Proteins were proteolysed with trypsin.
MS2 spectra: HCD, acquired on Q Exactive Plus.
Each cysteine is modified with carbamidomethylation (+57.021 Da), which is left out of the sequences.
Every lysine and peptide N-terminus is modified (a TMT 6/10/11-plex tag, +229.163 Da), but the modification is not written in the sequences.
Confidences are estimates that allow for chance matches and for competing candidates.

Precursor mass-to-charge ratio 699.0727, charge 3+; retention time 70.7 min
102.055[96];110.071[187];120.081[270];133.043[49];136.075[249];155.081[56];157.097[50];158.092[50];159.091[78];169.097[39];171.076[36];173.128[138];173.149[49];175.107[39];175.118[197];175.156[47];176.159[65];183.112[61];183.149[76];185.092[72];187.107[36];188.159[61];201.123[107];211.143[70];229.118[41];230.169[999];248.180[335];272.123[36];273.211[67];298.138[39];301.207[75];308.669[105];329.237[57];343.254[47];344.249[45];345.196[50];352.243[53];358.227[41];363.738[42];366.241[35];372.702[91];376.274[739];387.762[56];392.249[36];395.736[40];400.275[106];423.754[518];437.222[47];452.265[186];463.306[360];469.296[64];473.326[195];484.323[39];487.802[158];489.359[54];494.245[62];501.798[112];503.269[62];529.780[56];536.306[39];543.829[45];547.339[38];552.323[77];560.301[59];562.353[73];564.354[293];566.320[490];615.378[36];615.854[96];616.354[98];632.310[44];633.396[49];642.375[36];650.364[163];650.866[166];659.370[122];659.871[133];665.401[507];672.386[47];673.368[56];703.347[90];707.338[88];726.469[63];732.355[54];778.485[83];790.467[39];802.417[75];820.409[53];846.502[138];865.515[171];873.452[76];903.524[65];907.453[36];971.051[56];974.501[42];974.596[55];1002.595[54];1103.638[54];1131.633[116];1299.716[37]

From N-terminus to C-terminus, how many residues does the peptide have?
Length: 15 residues.

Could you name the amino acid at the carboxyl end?
Lysine (K)

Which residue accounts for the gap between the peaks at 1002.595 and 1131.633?
The residue mass of glutamate (E) is 129.043, which matches the gap of 129.038.

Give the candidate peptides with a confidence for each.
RFVVDGVEVSITTSK
Chance of being right: 0.99

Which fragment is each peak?
  102.055 imm E
  120.081 imm F
  157.097 internal-GV
  169.097 internal-VS-H2O
  173.128 internal-SI-CO
  183.112 internal-SI-H2O
  187.107 internal-VS
  201.123 internal-SI
  229.118 internal-VE
  230.169 cleaved tag
  272.123 internal-VDG
  366.241 b4²⁺
  376.274 y1
  423.754 b5²⁺
  452.265 b6²⁺
  463.306 y2
  501.798 b7²⁺
  564.354 y3
  566.320 b8²⁺
  615.378 b3-NH3
  615.854 b9²⁺
  616.354 y10-H2O²⁺
  650.364 b10-H2O²⁺
  650.866 b10-H2O²⁺+i
  659.370 b10²⁺
  659.871 b10²⁺+i
  665.401 y4
  778.485 y5
  846.502 b5
  865.515 y6
  903.524 b6
  974.596 a7
  1002.595 b7
  1103.638 a8
  1131.633 b8
  1299.716 b10-H2O

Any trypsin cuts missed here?
Cleavage was missed after R1, for a total of 1.

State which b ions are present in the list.
b4, b5, b6, b7, b8, b9 and b10.

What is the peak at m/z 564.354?
What appears at m/z 564.354 is y3, namely the last 3 residues (TSK), charge 1+.